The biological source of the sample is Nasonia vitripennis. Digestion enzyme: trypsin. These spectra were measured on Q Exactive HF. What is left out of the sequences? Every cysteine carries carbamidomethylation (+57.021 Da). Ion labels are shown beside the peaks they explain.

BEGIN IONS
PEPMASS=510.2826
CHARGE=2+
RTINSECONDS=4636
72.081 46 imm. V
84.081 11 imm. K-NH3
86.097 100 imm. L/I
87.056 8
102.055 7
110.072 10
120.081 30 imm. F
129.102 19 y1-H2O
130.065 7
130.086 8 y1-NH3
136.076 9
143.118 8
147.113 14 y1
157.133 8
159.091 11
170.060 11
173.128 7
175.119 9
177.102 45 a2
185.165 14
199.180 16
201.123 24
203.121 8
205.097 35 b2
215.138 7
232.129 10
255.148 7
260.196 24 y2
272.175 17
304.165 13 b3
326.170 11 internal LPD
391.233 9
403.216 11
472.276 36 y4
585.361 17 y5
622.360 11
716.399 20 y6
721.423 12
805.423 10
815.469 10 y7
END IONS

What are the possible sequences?
#1 GFVMLPDLK - very strong

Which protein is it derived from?
m7GpppX diphosphatase (100121865, A0A7M7GFC5), residues 201 to 209.